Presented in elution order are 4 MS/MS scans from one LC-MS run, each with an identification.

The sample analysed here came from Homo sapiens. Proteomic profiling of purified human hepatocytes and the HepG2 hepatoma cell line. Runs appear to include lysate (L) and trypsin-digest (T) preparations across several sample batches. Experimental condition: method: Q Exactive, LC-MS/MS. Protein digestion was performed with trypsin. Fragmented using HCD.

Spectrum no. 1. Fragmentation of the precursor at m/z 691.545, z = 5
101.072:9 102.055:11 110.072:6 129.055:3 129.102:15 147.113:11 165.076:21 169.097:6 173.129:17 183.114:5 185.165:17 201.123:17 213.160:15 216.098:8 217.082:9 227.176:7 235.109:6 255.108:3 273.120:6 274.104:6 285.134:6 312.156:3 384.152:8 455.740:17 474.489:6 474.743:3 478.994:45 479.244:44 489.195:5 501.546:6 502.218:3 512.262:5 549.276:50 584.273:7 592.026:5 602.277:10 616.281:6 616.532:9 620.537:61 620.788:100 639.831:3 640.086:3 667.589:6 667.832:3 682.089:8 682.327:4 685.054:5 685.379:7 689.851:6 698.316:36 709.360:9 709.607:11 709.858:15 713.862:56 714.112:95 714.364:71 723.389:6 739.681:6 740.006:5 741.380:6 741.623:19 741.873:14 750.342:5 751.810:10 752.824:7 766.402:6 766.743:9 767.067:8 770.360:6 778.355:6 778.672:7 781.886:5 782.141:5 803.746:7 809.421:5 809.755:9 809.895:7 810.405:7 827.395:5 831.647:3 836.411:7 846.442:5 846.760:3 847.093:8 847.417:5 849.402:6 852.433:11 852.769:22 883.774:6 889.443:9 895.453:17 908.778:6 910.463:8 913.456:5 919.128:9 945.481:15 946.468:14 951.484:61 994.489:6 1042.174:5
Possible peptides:
* LSEGSQPAEEEEDQETPSRNLRVRADRNLK (90%)
Formula: C140H233N47O55 | Organism: Homo sapiens | Residues the ladder does not order: L1-S2, G4-Q6, Q14-L29
Assignments: 101.072 immonium Q | 102.055 immonium E | 129.102 y1-H2O+ | 147.113 y1+ | 173.129 a2+ | 183.114 b2-H2O+ | 201.123 b2+ | 312.156 b3-H2O+ | 584.273 b6-H2O+ | 602.277 b6+ | 685.054 y17+++ | 723.389 y18+++ | 766.402 y19+++ | 766.743 y19+++ isotope | 770.360 b8+ | 809.421 y20+++ | 809.755 y20+++ isotope | 852.433 y21+++ | 852.769 y21+++ isotope | 895.453 y22+++ | 919.128 y23+++ | 951.484 y24+++ | 1042.174 y27+++

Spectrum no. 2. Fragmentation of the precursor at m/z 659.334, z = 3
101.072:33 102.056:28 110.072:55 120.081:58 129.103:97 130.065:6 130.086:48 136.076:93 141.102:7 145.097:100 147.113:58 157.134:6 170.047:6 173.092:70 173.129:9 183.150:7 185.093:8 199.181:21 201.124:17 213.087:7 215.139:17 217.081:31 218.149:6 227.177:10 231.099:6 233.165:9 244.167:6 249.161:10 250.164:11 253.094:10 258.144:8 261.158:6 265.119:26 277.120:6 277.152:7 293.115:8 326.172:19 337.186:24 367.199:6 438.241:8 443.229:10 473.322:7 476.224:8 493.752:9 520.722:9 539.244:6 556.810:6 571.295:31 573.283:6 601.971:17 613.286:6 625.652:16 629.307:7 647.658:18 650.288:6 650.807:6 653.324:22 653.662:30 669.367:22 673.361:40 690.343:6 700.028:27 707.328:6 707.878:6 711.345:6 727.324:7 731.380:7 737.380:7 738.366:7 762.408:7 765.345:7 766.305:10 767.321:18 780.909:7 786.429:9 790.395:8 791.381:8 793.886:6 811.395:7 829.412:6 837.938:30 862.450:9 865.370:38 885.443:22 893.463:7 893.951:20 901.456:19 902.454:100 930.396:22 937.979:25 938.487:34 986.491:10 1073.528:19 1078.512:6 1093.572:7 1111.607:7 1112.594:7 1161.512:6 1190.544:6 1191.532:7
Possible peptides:
* TAENFRALSTGEKGFGYK (99%)
Formula: C88H134N24O28 | Organism: Homo sapiens | Residues the ladder does not order: F5-A7, G11-K13, G14-F15, G16-Y17
Assignments: 102.056 immonium E | 120.081 immonium F | 129.103 y1-H2O+ | 130.086 y1-NH3+ | 136.076 immonium Y | 145.097 a2+ | 147.113 y1+ | 173.092 b2+ | 173.129 int(LS-CO) | 201.124 int(LS) | 258.144 int(EK) | 367.199 y3+ | 443.229 y8++ | 493.752 y9++ | 571.295 y5+ | 601.971 y16+++ | 625.652 y17+++ | 653.324 precursor-H2O+++ | 653.662 precursor-NH3+++ | 780.909 y14++ | 790.395 b7+ | 811.395 y7-NH3+ | 829.412 y15-NH3++ | 837.938 y15++ | 885.443 y8+ | 893.463 y16-H2O++ | 893.951 y16-NH3++ | 902.454 y16++ | 937.979 y17++ | 938.487 y17++ isotope | 986.491 y9+ | 1073.528 y10+

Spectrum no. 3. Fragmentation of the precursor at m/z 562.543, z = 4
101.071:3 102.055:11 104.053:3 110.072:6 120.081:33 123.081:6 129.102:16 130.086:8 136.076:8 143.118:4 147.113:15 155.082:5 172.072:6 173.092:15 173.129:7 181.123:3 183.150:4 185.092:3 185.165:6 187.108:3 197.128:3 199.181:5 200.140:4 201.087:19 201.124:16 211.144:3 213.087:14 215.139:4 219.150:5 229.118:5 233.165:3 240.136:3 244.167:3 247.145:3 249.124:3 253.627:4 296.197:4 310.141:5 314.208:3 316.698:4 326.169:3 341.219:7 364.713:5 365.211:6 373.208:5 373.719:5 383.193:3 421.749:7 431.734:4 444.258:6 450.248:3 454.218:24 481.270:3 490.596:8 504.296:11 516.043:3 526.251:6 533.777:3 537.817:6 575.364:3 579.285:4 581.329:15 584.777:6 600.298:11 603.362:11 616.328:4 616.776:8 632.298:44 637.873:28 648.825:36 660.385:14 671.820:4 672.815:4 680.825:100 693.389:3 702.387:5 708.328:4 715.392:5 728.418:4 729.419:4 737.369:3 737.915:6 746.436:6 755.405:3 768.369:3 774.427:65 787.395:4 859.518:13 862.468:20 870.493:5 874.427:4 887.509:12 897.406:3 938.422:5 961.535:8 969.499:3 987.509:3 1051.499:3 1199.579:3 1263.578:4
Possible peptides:
* SRLFVGNLPPDITEEEM(+15.99)RK (99%)
Formula: C97H159N27O32S | Organism: Homo sapiens | Residues the ladder does not order: S1-F4, P10-D11, T13-E14, M17-R18
Assignments: 102.055 immonium E | 104.053 immonium M | 120.081 immonium F | 129.102 y1-H2O+ | 130.086 y1-NH3+ | 147.113 y1+ | 172.072 int(GN) | 183.150 int(LP-CO) | 185.092 int(PD-CO) | 197.128 int(IT-H2O) | 201.124 int(DI-CO) | 211.144 int(LP) | 213.087 int(PD) | 215.139 int(IT) | 219.150 int(FV-CO) | 229.118 int(DI) | 247.145 int(FV) | 310.141 int(PPD) | 326.169 int(PDI) | 444.258 b8++ | 450.248 y3+ | 454.218 y11+++ | 504.296 b4+ | 526.251 y8++ | 575.364 a5+ | 579.285 y4+ | 600.298 y10-CH4SO++ | 603.362 b5+ | 632.298 y10++ | 648.825 y11-CH4SO++ | 660.385 b6+ | 671.820 y11-H2O++ | 680.825 y11++ | 708.328 y5+ | 737.369 y12++ | 774.427 b7+ | 859.518 a8+ | 870.493 b8-NH3+ | 874.427 y7-CH4SO+ | 887.509 b8+ | 938.422 y7+ | 987.509 y8-CH4SO+ | 1051.499 y8+ | 1263.578 y10+

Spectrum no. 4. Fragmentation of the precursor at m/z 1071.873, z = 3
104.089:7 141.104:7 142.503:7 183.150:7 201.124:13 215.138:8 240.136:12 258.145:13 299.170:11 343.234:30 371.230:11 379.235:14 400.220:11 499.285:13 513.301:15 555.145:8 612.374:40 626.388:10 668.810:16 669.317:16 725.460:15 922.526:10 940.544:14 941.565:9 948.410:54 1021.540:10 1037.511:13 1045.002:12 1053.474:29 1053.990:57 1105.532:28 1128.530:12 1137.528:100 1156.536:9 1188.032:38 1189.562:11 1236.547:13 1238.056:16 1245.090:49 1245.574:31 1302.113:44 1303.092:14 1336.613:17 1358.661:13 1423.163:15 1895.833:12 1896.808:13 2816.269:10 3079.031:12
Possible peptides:
* VTGIQLLNTPAPLPTSC(+57.02)NPSDM(+15.99)SHGYVTVK (90%)
Formula: C139H225N37O46S2 | Organism: Homo sapiens | Residues the ladder does not order: V1-T2, P10-A11, P12-L13, P14-N18, P19-D21, M22-K30
Assignments: 201.124 b2+ | 215.138 y4-NH3++ | 240.136 b3-H2O+ | 258.145 b3+ | 299.170 int(GIQ) | 343.234 a4+ | 371.230 b4+ | 379.235 int(PAPL) | 400.220 int(TGIQ) | 499.285 b5+ | 612.374 b6+ | 668.810 y12++ | 669.317 y12++ isotope | 725.460 b7+ | 922.526 b9-H2O+ | 940.544 b9+ | 948.410 y17++ | 1037.511 y9+ | 1053.474 y19++ | 1105.532 y21-CH4SO++ | 1128.530 y21-H2O++ | 1137.528 y21++ | 1188.032 y22++ | 1236.547 y23-NH3++ | 1245.090 y23++ | 1336.613 y12+ | 1895.833 y17+